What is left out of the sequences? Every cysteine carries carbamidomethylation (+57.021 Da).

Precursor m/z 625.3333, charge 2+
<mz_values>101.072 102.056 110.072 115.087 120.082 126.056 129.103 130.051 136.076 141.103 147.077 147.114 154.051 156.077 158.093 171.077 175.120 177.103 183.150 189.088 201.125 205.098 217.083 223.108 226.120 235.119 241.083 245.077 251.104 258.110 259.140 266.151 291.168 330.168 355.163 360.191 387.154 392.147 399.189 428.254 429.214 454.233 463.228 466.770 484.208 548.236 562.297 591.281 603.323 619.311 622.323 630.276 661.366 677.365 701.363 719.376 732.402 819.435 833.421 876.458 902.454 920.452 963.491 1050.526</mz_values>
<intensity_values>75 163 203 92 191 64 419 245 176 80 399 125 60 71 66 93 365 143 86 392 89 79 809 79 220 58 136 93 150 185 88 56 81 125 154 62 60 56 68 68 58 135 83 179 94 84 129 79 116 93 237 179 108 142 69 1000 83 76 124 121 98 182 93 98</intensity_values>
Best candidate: TSEVRPELYR
Assignment confidence: 0.90
Molecular formula: C54H88N16O18
Monoisotopic mass: 1248.6463 Da
Share of listed intensity explained: 18%
From protein: DNA replication licensing factor MCM6 (MCM6, A0A1D8PS48)
Species: Candida albicans
What each peak is:
ion	m/z
E immonium	102.06
Y immonium	136.08
y1-NH3	158.09
b2-H2O	171.08
y1	175.12
b2	189.09
b4-H2O	399.19
y7²⁺	466.77
y4-H2O	562.30
y5	677.37
Probable second peptide in the scan: SELSNPPAYGSK (2+), giving y1 147.11, b2 217.08, y3 291.17, b3 330.17, y4 454.23, y6 622.32, y7 719.38, y9 920.45

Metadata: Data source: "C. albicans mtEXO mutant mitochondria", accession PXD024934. Derived from Candida albicans. Conditions of this sample: material: isolated mitochondria; extract: FASP trypsin digest. Proteolysis was carried out with trypsin. Data were collected with HCD fragmentation on LTQ Orbitrap Elite.